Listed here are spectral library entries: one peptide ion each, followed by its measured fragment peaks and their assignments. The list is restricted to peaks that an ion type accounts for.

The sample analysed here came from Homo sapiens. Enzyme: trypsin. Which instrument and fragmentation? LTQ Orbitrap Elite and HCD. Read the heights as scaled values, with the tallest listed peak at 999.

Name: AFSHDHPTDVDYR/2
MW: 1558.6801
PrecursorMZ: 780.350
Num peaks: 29
120.081 64 F immonium
136.076 71 Y immonium
158.093 28 y1-NH3+
175.119 140 y1+
191.118 35 a2+
197.105 30 int SH-CO
225.099 88 int SH
235.120 35 int HP
253.093 125 int HD
278.151 17 a3+
321.156 65 y2-NH3+
338.183 999 y2+
340.127 143 int SHD
415.209 36 a4+
443.203 21 b4+
477.186 21 int SHDH
528.229 34 int PTDVD
552.280 92 y4+
558.233 199 b5+
627.779 21 y10++
667.292 162 a6+
695.289 125 b6+
768.354 22 y6+
865.407 429 y7+
985.447 23 y8-NH3+
1002.464 213 y8+
1008.425 26 b9+
1117.493 67 y9+
1222.514 38 b11+
Match confidence: near certain, 99%

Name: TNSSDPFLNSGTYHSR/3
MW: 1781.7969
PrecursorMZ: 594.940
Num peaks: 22
120.081 772 F immonium
136.076 472 Y immonium
175.120 975 y1+
198.088 87 b2-H2O+
199.072 205 b2-NH3+
216.098 496 b2+
245.129 689 y2-NH3+
262.152 210 y2+
286.104 81 b3-NH3+
360.156 169 int DPF
399.211 203 y3+
404.194 87 y7++
562.275 179 y4+
639.821 176 y11++
720.346 425 y6+
807.376 537 y7+
844.389 362 b8-H2O+
904.401 215 y8-NH3+
921.414 999 y8+
1017.474 172 y9-NH3+
1034.508 498 y9+
1181.577 189 y10+
Match confidence: near certain, 99%

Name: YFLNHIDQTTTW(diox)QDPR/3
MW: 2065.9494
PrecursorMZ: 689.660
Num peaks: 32
120.081 117 F immonium
136.076 307 Y immonium
158.093 22 y1-NH3+
175.120 130 y1+
223.156 16 int HI-CO
244.093 23 int DQ
251.152 15 int HI
252.111 31 int NH
254.162 20 y2-H2O+
255.145 56 y2-NH3+
272.173 999 y2+
283.145 173 a2+
311.140 57 b2+
365.194 62 int LNH
366.178 19 int HID
478.281 18 int LNHI
480.220 14 int NHID
498.235 13 y4-NH3+
512.264 13 int FLNH
515.259 52 y4+
647.333 27 a5+
675.326 33 b5+
715.320 18 y5-H2O+
733.328 42 y5+
760.417 12 a6+
788.410 26 b6+
816.368 14 y6-H2O+
834.376 41 y6+
886.413 10 b7-NH3+
903.438 35 b7+
935.422 32 y7+
1031.495 25 b8+
Match confidence: very likely, 90%